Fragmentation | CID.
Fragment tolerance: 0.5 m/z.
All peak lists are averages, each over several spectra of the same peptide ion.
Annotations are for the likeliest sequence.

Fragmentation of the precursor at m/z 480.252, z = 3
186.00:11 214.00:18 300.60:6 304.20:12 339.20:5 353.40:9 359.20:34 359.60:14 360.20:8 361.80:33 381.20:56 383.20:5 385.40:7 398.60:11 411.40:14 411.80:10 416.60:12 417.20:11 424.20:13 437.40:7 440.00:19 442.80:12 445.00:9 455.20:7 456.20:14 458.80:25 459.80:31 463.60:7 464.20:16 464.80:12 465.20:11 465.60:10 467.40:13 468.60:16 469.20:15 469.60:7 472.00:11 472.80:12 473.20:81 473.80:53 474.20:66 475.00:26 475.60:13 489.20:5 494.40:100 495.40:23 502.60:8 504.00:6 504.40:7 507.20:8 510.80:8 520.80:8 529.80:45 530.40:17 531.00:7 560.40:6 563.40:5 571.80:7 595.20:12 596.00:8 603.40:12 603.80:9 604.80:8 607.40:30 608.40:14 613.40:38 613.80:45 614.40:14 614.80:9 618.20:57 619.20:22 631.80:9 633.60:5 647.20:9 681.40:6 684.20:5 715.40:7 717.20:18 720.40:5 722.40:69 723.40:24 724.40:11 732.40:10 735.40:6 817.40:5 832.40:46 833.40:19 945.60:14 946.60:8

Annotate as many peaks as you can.
- y3, 381.20
- y4, 494.40
- y5, 607.40
- y6, 722.40
- y6++, 361.80
- y7++, 411.40
- y11++, 613.80
- b2, 214.00
- b6, 618.20
- b7, 717.20
- b7++, 359.20
- b8, 832.40
- b8++, 416.60
- b9, 945.60
- b9++, 473.20
- b10++, 529.80
- b11++, 603.40
- b6-H2O++, 300.60
- b10-H2O++, 520.80
- y4 isotope, 495.40
- y5 isotope, 608.40
- b6 isotope, 619.20
- y6 isotope, 723.40
- b8 isotope, 833.40
- b9 isotope, 946.60

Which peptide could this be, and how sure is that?
NVTSTDVDIIFSK
Probability: 99%